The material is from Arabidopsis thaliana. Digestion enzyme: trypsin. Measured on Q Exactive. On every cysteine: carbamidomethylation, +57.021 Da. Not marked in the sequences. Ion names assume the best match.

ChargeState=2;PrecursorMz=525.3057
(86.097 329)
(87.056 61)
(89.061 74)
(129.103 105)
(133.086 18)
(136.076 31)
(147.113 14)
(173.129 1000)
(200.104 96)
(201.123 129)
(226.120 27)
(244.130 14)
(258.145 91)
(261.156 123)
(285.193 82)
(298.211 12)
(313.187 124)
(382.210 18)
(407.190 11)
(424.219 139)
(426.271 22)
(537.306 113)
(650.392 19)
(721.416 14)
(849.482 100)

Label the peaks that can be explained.
147.113 y1 | 261.156 y2 | 424.219 y3 | 537.306 y4 | 650.392 y5 | 721.416 y6 | 849.482 y8 | 201.123 b2 | 258.145 b3 | 129.103 y1-H2O | 244.130 y2-NH3 | 407.190 y3-NH3 | 382.210 b5-H2O | 173.129 a2 | 200.104 int. GAA | 298.211 int. AII | 313.187 int. LGAA | 86.097 imm. L/I | 87.056 imm. N | 136.076 imm. Y

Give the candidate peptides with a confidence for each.
1. SLGAAIIYNK | high, 90%

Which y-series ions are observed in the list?
y1, y2, y3, y4, y5, y6 and y8.